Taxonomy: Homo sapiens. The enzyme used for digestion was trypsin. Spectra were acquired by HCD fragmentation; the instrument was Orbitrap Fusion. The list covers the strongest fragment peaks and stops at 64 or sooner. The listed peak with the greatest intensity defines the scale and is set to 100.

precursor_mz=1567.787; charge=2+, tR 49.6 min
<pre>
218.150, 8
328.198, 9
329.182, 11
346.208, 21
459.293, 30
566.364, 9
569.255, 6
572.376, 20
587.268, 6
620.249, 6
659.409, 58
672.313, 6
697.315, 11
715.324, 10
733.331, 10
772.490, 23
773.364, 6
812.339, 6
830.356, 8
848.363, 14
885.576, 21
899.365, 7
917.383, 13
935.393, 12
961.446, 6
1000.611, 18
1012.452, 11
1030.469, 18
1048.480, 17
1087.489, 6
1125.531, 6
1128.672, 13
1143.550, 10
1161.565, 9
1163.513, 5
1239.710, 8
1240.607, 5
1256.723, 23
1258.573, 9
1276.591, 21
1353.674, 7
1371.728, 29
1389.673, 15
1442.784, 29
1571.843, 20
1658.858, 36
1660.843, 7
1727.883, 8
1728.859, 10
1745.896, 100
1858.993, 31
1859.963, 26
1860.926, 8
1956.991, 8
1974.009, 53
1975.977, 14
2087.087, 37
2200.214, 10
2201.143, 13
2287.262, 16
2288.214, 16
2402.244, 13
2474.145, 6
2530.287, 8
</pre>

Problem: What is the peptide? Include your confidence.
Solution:
  LSDSTTGADSLLDISSEADQQDLLSLLQAK (confidence 0.99)

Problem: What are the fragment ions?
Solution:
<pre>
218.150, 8 y(2)
328.198, 9 y(3)-H2O
329.182, 11 y(3)-NH3
346.208, 21 y(3)
459.293, 30 y(4)
566.364, 9 unknown
569.255, 6 unknown
572.376, 20 y(5)
587.268, 6 b(6)-H2O
620.249, 6 unknown
659.409, 58 y(6)
672.313, 6 unknown
697.315, 11 unknown
715.324, 10 b(8)-H2O
733.331, 10 b(8)
772.490, 23 y(7)
773.364, 6 unknown
812.339, 6 unknown
830.356, 8 b(9)-H2O
848.363, 14 b(9)
885.576, 21 y(8)
899.365, 7 unknown
917.383, 13 b(10)-H2O
935.393, 12 b(10)
961.446, 6 unknown
1000.611, 18 y(9)
1012.452, 11 unknown
1030.469, 18 b(11)-H2O
1048.480, 17 b(11)
1087.489, 6 unknown
1125.531, 6 unknown
1128.672, 13 y(10)
1143.550, 10 b(12)-H2O
1161.565, 9 b(12)
1163.513, 5 unknown
1239.710, 8 unknown
1240.607, 5 unknown
1256.723, 23 y(11)
1258.573, 9 b(13)-H2O
1276.591, 21 b(13)
1353.674, 7 unknown
1371.728, 29 unknown
1389.673, 15 b(14)
1442.784, 29 y(13)
1571.843, 20 unknown
1658.858, 36 y(15)
1660.843, 7 unknown
1727.883, 8 y(16)-H2O
1728.859, 10 y(16)-NH3
1745.896, 100 y(16)
1858.993, 31 unknown
1859.963, 26 unknown
1860.926, 8 unknown
1956.991, 8 y(18)-NH3
1974.009, 53 y(18)
1975.977, 14 unknown
2087.087, 37 y(19)
2200.214, 10 unknown
2201.143, 13 unknown
2287.262, 16 unknown
2288.214, 16 unknown
2402.244, 13 y(22)
2474.145, 6 unknown
2530.287, 8 y(24)
</pre>

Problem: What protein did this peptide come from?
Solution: Ankycorbin (RAI14, Q9P0K7), residues 326 to 355.